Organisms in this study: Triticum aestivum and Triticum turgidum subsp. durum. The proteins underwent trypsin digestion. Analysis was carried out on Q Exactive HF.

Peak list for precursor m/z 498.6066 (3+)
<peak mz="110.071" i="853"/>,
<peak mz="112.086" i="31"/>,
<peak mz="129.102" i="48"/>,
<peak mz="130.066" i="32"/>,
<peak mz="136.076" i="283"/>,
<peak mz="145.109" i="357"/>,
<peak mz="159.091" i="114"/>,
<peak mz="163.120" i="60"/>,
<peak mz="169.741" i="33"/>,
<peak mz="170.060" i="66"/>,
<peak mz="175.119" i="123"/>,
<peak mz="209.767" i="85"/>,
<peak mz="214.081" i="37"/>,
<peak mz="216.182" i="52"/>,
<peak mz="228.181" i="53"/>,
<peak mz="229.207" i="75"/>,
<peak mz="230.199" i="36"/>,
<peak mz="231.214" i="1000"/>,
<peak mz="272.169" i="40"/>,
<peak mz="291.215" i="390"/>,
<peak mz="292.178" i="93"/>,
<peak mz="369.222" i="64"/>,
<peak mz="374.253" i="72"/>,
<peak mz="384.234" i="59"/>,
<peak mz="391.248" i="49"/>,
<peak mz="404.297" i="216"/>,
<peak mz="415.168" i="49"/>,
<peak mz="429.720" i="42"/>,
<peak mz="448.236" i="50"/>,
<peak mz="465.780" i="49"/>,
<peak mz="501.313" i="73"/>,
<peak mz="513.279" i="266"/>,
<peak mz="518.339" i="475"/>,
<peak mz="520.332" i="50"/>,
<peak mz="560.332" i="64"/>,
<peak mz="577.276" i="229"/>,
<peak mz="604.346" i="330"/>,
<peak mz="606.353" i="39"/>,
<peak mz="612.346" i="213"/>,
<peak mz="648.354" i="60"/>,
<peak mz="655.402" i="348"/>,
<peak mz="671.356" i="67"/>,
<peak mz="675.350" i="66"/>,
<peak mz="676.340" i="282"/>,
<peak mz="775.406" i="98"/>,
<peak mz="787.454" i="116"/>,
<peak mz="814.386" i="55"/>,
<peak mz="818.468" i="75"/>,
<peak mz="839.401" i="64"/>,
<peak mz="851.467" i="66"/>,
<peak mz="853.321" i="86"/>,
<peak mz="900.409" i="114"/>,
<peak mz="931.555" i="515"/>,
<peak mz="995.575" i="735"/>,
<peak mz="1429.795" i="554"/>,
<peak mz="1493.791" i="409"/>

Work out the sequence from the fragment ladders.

The precursor's neutral mass is 1492.798 Da, given m/z 498.6066 and charge 3+.

The y ladder begins at 19.018 (water plus a proton) and is read from the C-terminus:
y1 291.215: +272.197 = K(+144.10)
y2 404.297: +113.082 = L/I
y3 518.339: +114.042 = N
y4 655.402: +137.063 = H
y5 818.468: +163.066 = Y
From the final y ion to the whole peptide (MH+): 675.34 = residues left unassigned

From a start of one proton (1.007), the b ions read from the N-terminal end:
b ion 448.236: +447.229 = a gap consistent with M(+15.99) + R, after taking off the terminal +144.10
b ion 577.276: +129.040 = E
b ion 676.340: +99.064 = V
b ion 839.401: +163.061 = Y

Putting the steps together: [gap 447.229]EVYHNLK(itraq4). This is not a full sequence. L is written for L/I.

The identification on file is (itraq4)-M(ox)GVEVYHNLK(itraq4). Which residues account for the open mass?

(itraq4)-M(ox)GV weighs 447.227, for the gap of 447.229.
Peptide mass: 1492.795 Da (calculated).

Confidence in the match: very high
Fragment annotation:
| m/z | ion |
|---|---|
| 291.215 | y1 |
| 404.297 | y2 |
| 518.339 | y3 |
| 655.402 | y4 |
| 818.468 | y5 |
| 448.236 | b3 |
| 577.276 | b4 |
| 676.340 | b5 |
| 839.401 | b6 |
| 501.313 | y3-NH3 |
| 384.234 | b3-CH4SO |
| 513.279 | b4-CH4SO |
| 612.346 | b5-CH4SO |
| 775.406 | b6-CH4SO |
| 648.354 | a5 |
| 1493.791 | p |
| 110.071 | imm. H |
| 136.076 | imm. Y |
| 145.109 | intact tag |